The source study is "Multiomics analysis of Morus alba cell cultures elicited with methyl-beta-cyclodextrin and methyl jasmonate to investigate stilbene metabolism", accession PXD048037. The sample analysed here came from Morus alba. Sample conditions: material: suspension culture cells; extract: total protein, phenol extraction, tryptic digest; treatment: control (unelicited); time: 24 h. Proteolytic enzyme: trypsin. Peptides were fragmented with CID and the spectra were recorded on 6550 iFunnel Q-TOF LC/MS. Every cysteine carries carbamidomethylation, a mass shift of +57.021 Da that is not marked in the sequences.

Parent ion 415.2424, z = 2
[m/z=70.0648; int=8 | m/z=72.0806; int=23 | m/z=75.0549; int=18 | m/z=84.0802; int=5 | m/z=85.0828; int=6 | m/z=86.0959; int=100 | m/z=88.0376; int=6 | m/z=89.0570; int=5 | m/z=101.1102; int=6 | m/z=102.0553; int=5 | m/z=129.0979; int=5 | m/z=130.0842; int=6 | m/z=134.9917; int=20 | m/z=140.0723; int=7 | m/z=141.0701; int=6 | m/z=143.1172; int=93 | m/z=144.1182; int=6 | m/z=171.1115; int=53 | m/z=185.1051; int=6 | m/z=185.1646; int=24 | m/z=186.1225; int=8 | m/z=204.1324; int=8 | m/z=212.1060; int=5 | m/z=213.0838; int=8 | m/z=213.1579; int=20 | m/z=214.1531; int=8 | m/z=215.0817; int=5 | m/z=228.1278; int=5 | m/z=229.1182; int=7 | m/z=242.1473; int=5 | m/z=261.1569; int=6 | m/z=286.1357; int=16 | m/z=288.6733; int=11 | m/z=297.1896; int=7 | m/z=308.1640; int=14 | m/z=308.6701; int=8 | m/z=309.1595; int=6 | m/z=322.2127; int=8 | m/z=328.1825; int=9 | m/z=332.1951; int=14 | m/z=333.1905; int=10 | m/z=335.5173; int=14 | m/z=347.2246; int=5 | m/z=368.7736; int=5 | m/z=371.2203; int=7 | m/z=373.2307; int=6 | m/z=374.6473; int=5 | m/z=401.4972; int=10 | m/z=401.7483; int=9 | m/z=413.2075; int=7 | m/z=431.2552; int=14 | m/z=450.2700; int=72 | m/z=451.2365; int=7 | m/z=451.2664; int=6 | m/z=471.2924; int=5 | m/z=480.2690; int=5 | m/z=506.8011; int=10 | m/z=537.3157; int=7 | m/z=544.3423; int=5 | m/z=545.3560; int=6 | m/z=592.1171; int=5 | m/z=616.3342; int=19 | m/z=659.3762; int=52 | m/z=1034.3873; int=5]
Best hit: GIDLVAGGK
Reliability: more likely than not, 70%
Alternatives: GIDIVAGGK - less likely, 25%
Mass alone cannot separate the I and L versions.
Fragment ions (top candidate):
[m/z=70.0648; int=8; label=unknown | m/z=72.0806; int=23; label=V immonium | m/z=75.0549; int=18; label=unknown | m/z=84.0802; int=5; label=K-NH3 immonium | m/z=85.0828; int=6; label=unknown | m/z=86.0959; int=100; label=L/I immonium | m/z=88.0376; int=6; label=D immonium | m/z=89.0570; int=5; label=unknown | m/z=101.1102; int=6; label=unknown | m/z=102.0553; int=5; label=unknown | m/z=129.0979; int=5; label=unknown | m/z=130.0842; int=6; label=y1-NH3 | m/z=134.9917; int=20; label=unknown | m/z=140.0723; int=7; label=unknown | m/z=141.0701; int=6; label=unknown | m/z=143.1172; int=93; label=a2 | m/z=144.1182; int=6; label=unknown | m/z=171.1115; int=53; label=b2 | m/z=185.1051; int=6; label=unknown | m/z=185.1646; int=24; label=internal-LV-CO | m/z=186.1225; int=8; label=y2-H2O | m/z=204.1324; int=8; label=y2 | m/z=212.1060; int=5; label=unknown | m/z=213.0838; int=8; label=unknown | m/z=213.1579; int=20; label=internal-LV | m/z=214.1531; int=8; label=unknown | m/z=215.0817; int=5; label=unknown | m/z=228.1278; int=5; label=unknown | m/z=229.1182; int=7; label=internal-ID | m/z=242.1473; int=5; label=unknown | m/z=261.1569; int=6; label=y3 | m/z=286.1357; int=16; label=b3 | m/z=288.6733; int=11; label=unknown | m/z=297.1896; int=7; label=unknown | m/z=308.1640; int=14; label=unknown | m/z=308.6701; int=8; label=unknown | m/z=309.1595; int=6; label=unknown | m/z=322.2127; int=8; label=unknown | m/z=328.1825; int=9; label=internal-DLV | m/z=332.1951; int=14; label=y4 | m/z=333.1905; int=10; label=unknown | m/z=335.5173; int=14; label=unknown | m/z=347.2246; int=5; label=unknown | m/z=368.7736; int=5; label=unknown | m/z=371.2203; int=7; label=unknown | m/z=373.2307; int=6; label=unknown | m/z=374.6473; int=5; label=unknown | m/z=401.4972; int=10; label=unknown | m/z=401.7483; int=9; label=unknown | m/z=413.2075; int=7; label=unknown | m/z=431.2552; int=14; label=y5 | m/z=450.2700; int=72; label=unknown | m/z=451.2365; int=7; label=unknown | m/z=451.2664; int=6; label=unknown | m/z=471.2924; int=5; label=unknown | m/z=480.2690; int=5; label=b5-H2O | m/z=506.8011; int=10; label=unknown | m/z=537.3157; int=7; label=unknown | m/z=544.3423; int=5; label=y6 | m/z=545.3560; int=6; label=unknown | m/z=592.1171; int=5; label=unknown | m/z=616.3342; int=19; label=unknown | m/z=659.3762; int=52; label=y7 | m/z=1034.3873; int=5; label=unknown]